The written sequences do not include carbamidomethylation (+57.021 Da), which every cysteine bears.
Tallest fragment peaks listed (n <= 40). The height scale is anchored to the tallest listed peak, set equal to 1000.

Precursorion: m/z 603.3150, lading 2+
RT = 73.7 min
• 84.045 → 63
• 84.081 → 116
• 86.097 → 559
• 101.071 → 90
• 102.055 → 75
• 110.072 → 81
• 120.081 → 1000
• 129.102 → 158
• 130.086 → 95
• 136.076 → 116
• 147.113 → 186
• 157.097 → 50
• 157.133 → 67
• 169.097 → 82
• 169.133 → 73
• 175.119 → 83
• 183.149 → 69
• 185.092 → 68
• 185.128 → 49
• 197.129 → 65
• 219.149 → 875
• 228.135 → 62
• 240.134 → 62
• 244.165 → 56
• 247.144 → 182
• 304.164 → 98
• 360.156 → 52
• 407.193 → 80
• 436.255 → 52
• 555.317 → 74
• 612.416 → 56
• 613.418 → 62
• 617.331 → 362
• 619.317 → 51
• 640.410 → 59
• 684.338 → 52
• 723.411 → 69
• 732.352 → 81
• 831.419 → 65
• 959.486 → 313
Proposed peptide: FVGAVDPIMEK
Confidence in the match: 99%
PTMs: none | Monoisotopic mass: 1204.6162 Da | Precursor error: -0.6 ppm | Measured neutral mass: 1204.615 Da
Ion assignments: 120.08 = F immonium; 219.15 = a2; 86.10 = L/I immonium; 617.33 = y5; 959.49 = y9; 147.11 = y1; 247.14 = b2; 129.10 = y1-H2O; 84.08 = K-NH3 immonium; 304.16 = b3; 130.09 = y1-NH3; 732.35 = y6; 407.19 = y3; 102.06 = E immonium; 831.42 = y7; 84.05 = E-H2O immonium; 228.14 = int(VGA); 157.10 = int(VG)

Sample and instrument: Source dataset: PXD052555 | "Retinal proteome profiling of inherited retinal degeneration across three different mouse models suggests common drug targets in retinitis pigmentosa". Sample species: Mus musculus. Sample details: material: retina; genotype: wild type; health: healthy; time: postnatal day 38; setting: dark rearing to postnatal day 28, then cyclic light rearing for 9 days; sex: female. Digestion: trypsin. The measurements used Q Exactive as the mass spectrometer and HCD for fragmentation.